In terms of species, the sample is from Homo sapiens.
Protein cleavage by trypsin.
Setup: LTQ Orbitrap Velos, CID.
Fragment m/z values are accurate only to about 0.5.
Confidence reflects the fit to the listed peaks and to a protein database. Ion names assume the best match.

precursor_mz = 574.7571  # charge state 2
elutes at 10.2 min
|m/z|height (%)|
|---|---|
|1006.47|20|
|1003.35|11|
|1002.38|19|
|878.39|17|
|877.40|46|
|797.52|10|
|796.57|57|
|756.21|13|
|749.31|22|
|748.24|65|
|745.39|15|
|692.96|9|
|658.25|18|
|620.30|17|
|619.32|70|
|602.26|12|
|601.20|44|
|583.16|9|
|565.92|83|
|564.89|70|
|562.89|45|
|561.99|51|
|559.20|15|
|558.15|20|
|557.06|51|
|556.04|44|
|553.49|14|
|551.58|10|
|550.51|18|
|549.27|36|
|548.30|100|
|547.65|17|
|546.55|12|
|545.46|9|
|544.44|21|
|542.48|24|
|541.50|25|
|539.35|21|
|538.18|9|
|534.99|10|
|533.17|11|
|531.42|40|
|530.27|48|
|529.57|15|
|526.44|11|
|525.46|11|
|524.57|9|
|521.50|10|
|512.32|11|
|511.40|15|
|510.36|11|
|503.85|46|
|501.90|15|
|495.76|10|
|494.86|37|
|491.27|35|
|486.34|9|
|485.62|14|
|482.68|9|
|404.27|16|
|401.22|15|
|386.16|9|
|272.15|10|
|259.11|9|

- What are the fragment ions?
  y3: 404.27
y4: 491.27
y5: 548.30
y6: 619.32
y7: 748.24
y8: 877.40
y9: 1006.47
y9(2+): 503.85
y10(2+): 539.35
b3: 272.15
b4: 401.22
b5: 530.27
b6: 601.20
b7: 658.25
b8: 745.39
b10: 1002.38
b6-H2O: 583.16
prec-H2O(2+): 565.92
y5+i: 549.27
y6+i: 620.30
y7+i: 749.31
y8+i: 878.39
b10+i: 1003.35

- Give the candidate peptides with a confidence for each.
  AAEEEAGSEQK
How sure: very strong, 99%
Other contenders: none in contention

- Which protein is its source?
  Msx2-interacting protein (SPEN, Q96T58), residues 2032 to 2042.